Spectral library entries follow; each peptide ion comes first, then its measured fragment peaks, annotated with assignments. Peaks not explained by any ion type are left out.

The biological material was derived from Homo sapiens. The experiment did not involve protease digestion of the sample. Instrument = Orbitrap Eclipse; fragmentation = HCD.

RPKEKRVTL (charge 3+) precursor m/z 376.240
112.0869(38) "R-NH3 immonium";
132.1019(56) "y1";
254.1614(100) "b2";
370.2370(32) "precursor-H2O^3";
382.2576(50) "b3";
398.2522(35) "b6^2";
488.3208(39) "y4";
489.3054(51) "b8-H2O^2";
498.3105(31) "b8^2";
616.4157(55) "y5";
745.4560(42) "y6"
Confidence: firm

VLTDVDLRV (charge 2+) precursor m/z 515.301
185.1652(64) "a2";
187.1445(2) "internal-LT-CO";
189.0873(3) "internal-TD-CO";
213.1602(23) "b2";
215.1394(4) "internal-LT";
217.0824(5) "internal-TD";
274.1881(3) "y2";
387.2726(44) "y3";
456.7623(9) "b8^2";
502.2999(16) "y4";
506.2974(4) "precursor-H2O^2";
601.3683(25) "y5";
716.3951(24) "y6";
799.4372(3) "y7-H2O";
817.4426(100) "y7";
912.5157(5) "b8"
Confidence: firm

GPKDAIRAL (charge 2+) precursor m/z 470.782
127.0866(46) "a2";
132.1020(20) "y1";
155.0817(24) "b2";
226.1189(7) "b5-H2O^2";
265.1664(8) "b3-H2O";
283.1766(8) "b3";
393.7462(10) "y7^2";
442.2728(15) "y8^2";
456.2572(18) "internal-DAIR";
543.3625(36) "y5";
640.3790(12) "y6-H2O";
658.3892(100) "y6";
786.4841(46) "y7"
Confidence: firm

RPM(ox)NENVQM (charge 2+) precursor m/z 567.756
101.0710(13) "Q immonium";
150.0584(19) "y1";
254.1616(19) "b2";
260.1068(40) "y2-H2O";
261.0910(31) "y2-NH3";
278.1177(21) "y2";
379.6669(19) "b6^2";
429.2008(25) "b7^2";
515.2416(14) "b4";
644.2813(15) "b5";
694.3281(11) "b6-CH4SO";
758.3268(100) "b6";
793.3941(15) "b7-CH4SO";
829.4017(37) "a7";
857.3965(51) "b7";
921.4590(10) "b8-CH4SO";
985.4529(11) "b8"
Confidence: firm